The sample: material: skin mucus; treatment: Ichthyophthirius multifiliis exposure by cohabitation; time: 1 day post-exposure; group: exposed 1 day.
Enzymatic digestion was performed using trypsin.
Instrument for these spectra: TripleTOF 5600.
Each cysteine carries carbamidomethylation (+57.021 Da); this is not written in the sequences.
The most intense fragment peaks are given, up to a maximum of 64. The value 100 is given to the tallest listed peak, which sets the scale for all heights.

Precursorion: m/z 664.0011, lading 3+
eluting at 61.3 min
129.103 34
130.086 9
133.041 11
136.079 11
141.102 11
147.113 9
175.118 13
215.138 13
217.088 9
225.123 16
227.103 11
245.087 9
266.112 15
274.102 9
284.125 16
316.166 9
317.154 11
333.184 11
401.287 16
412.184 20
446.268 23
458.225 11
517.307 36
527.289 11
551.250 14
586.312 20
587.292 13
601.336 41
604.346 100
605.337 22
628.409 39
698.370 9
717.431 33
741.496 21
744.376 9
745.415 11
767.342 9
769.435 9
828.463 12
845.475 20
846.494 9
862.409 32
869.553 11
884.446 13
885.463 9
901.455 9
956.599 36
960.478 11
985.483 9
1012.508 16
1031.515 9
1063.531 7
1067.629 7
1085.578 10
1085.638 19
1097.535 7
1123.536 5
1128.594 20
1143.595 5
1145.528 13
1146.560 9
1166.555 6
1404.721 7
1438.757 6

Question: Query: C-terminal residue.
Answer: Arginine (R)

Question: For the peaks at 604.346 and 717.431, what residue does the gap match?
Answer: A difference of 113.085 is observed; it matches leucine or isoleucine (L/I), residue mass 113.084.

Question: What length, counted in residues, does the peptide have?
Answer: Residue count: 18.

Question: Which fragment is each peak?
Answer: 175.118 y1, 333.184 y3, 446.268 y4, 517.307 y5, 604.346 y6, 717.431 y7, 845.475 y8, 1128.594 y11, 1404.721 y13, 586.312 b5, 862.409 b7, 1145.528 b10, 316.166 y3-NH3, 828.463 y8-NH3, 1012.508 b9-H2O, 133.041 a1, 284.125 internal-PAD, 412.184 internal-PADQ

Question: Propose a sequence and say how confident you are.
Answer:
* CTPKVEFPADQLSALTGR | 90%